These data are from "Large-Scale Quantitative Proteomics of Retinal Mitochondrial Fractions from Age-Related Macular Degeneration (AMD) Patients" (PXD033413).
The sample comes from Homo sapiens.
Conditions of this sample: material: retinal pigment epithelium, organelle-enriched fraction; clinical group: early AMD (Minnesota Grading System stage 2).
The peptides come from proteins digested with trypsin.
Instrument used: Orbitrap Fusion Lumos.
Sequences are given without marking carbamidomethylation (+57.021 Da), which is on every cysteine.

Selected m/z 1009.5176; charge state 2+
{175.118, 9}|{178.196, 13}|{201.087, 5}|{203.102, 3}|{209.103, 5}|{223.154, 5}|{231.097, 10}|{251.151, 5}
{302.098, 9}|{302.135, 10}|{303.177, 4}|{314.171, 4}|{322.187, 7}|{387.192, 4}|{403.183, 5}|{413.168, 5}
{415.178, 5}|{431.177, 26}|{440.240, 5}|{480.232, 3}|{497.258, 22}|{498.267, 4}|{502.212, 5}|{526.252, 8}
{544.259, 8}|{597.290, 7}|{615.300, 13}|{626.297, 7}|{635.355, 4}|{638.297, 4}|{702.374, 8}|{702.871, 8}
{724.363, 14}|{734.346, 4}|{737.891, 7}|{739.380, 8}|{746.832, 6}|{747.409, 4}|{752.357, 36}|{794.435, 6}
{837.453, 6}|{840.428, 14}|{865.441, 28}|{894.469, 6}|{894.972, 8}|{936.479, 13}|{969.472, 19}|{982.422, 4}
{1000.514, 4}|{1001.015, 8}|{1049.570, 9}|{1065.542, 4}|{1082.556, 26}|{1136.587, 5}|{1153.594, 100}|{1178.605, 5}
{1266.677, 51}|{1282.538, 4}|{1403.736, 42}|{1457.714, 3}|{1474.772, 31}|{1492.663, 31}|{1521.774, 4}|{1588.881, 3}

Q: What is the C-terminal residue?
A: R, arginine.

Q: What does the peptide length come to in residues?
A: Its length is 18 residues.

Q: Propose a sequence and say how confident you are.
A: TEAEIAHIALETLEGHQR
Reliability: very high, 99%
Next best: none in contention

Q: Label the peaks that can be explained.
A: 175.118 -> y1, 303.177 -> y2, 440.240 -> y3, 497.258 -> y4, 626.297 -> y5, 739.380 -> y6, 840.428 -> y7, 969.472 -> y8, 1082.556 -> y9, 1153.594 -> y10, 1266.677 -> y11, 1403.736 -> y12, 702.374 -> y12++, 1474.772 -> y13, 737.891 -> y13++, 794.435 -> y14++, 894.469 -> y16++, 231.097 -> b2, 302.135 -> b3, 431.177 -> b4, 544.259 -> b5, 615.300 -> b6, 752.357 -> b7, 865.441 -> b8, 936.479 -> b9, 1049.570 -> b10, 1178.605 -> b11, 1521.774 -> b14, 480.232 -> y4-NH3, 1065.542 -> y9-NH3, 413.168 -> b4-H2O, 526.252 -> b5-H2O, 597.290 -> b6-H2O, 734.346 -> b7-H2O, 203.102 -> a2, 403.183 -> a4, 724.363 -> a7, 1000.514 -> precursor-H2O++, 1001.015 -> precursor-NH3++, 201.087 -> internal-EA, 209.103 -> internal-AH, 223.154 -> internal-HI-CO, 251.151 -> internal-HI, 314.171 -> internal-AEI, 322.187 -> internal-IAH, 702.871 -> y12++ M+1, 894.972 -> y16++ M+1